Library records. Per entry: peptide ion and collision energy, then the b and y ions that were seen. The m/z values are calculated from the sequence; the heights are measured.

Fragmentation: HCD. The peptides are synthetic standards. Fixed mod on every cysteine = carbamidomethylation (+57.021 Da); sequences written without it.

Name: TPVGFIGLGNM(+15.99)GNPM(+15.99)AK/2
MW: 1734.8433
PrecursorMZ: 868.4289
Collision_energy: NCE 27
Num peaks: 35
147.113 6 y1
199.108 25 b2
218.150 12 y2
298.176 34 b3
355.198 30 b4
365.185 4 y3
462.238 81 y4
502.266 60 b5
532.747 1 y10²⁺
561.258 4 y11²⁺
576.281 6 y5
615.350 65 b6
617.800 8 y12²⁺
633.302 15 y6
672.372 15 b7
691.334 3 y13²⁺
719.844 7 y14²⁺
769.379 8 y15²⁺
780.338 8 y7
785.456 23 b8
817.905 23 y16²⁺
842.477 4 b9
894.381 14 y8
951.402 58 y9
956.520 5 b10
1064.486 17 y10
1121.508 100 y11
1160.577 2 b12
1234.592 36 y12
1274.620 20 b13
1381.660 8 y13
1438.682 25 y14
1518.708 2 b15
1537.750 8 y15
1589.745 2 b16

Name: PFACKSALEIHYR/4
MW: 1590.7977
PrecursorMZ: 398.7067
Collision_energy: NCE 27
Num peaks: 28
175.119 18 y1
238.124 63 y3²⁺
245.128 33 b2
294.666 58 y4²⁺
316.166 37 b3
338.182 68 y2
346.165 4 b6²⁺
359.188 12 y5²⁺
415.730 43 y6²⁺
426.220 24 y10³⁺
438.226 5 b8²⁺
449.899 60 y11³⁺
451.248 32 y7²⁺
475.241 100 y3
476.196 12 b4
494.764 50 y8²⁺
498.922 89 y12³⁺
502.747 5 b9²⁺
558.812 31 y9²⁺
588.325 56 y4
604.291 4 b5
638.827 30 y10²⁺
674.346 15 y11²⁺
717.368 69 y5
830.452 26 y6
901.489 4 y7
988.521 19 y8
1004.487 4 b9

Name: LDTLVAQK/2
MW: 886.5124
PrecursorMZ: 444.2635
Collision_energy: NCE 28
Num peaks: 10
147.113 26 y1
229.118 66 b2
275.171 13 y2
330.166 25 b3
330.208 7 y6²⁺
346.208 40 y3
445.277 56 y4
558.361 30 y5
659.409 100 y6
774.436 75 y7

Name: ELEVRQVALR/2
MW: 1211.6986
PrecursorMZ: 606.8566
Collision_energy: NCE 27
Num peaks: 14
175.119 31 y1
243.134 5 b2
288.203 4 y2
359.240 8 y3
372.177 7 b3
421.272 100 y7²⁺
458.309 3 y4
463.259 3 b8²⁺
542.335 59 y9²⁺
586.367 11 y5
627.346 5 b5
854.473 6 b7
925.510 10 b8
1038.594 35 b9